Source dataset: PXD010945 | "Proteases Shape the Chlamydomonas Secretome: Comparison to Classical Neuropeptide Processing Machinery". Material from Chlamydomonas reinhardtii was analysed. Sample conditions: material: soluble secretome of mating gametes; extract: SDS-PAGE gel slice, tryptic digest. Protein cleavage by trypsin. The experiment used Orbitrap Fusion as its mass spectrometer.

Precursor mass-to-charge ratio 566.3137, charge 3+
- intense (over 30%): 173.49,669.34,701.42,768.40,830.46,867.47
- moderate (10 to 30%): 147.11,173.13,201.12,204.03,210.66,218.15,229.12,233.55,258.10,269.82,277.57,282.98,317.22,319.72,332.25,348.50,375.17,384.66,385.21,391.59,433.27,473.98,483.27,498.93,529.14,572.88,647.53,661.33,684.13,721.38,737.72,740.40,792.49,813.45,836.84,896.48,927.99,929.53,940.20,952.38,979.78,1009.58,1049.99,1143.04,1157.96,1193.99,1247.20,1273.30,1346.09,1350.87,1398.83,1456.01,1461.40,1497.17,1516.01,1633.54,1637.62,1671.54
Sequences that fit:
#1 HVVFGEVVEGLDVVAK	99%
Modified residues: none
Molecular formula: C78H125N19O23
Monoisotopic mass: 1695.9196 Da
Precursor error: -0.2 ppm
Organism: Chlamydomonas reinhardtii
Precursor neutral mass: 1695.919 Da
Order not shown by the fragments: H1-F4, G5-E6, G10-V13
Fragment ions: 147.11 (y1); 201.12 (y2-NH3); 218.15 (y2); 317.22 (y3); 385.21 (internal GEVV); 483.27 (b4); 669.34 (b6); 701.42 (y7); 740.40 (a7); 768.40 (b7); 830.46 (y8); 867.47 (b8); 929.53 (y9)